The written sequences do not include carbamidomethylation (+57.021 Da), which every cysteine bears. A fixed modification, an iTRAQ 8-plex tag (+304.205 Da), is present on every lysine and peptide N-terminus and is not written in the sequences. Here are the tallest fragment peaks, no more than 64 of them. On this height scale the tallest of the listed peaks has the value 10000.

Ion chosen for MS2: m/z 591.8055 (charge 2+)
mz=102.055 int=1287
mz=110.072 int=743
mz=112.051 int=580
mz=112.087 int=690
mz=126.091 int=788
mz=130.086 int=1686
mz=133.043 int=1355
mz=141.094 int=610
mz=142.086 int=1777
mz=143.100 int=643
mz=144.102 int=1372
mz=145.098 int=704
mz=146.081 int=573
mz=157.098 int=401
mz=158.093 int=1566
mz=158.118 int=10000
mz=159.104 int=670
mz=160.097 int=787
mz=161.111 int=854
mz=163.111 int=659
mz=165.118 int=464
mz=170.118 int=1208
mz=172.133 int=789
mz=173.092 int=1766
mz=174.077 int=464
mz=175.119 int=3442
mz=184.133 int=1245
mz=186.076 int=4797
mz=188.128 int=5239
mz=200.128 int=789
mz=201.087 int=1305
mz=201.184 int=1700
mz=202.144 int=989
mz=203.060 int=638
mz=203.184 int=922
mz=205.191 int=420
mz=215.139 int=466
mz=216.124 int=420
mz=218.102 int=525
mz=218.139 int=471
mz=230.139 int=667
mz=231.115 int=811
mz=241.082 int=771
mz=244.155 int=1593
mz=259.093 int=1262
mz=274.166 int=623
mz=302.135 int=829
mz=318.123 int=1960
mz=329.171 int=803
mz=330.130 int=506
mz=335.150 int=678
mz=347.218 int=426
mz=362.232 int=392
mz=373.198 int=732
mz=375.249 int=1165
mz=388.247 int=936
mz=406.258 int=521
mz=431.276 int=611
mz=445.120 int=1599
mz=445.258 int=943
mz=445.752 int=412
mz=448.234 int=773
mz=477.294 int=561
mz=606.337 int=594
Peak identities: [(175.119, "y1"), (335.150, "y2"), (448.234, "y3"), (406.258, "b1"), (477.294, "b2"), (606.337, "b3"), (158.093, "y1-NH3"), (318.123, "y2-NH3"), (102.055, "imm(E)"), (112.087, "imm(R-NH3)"), (133.043, "imm(C(cam))")]
Best candidate: TAEEICR
Match probability: 90%
Modifications: only the fixed ones
Chemical formula: C41[13C]7H83N14[15N]O17S
Calculated monoisotopic mass: 1181.6017 Da
Precursor error: -4.5 ppm
Cleavages seen: 6 of 6
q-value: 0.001

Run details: The sample under study is from Rattus rattus. Conditions of this sample: material: INS-1E insulinoma cells; strain: INS-1E. The proteins were cleaved with trypsin. MS2 spectra: HCD, acquired on LTQ Orbitrap Velos.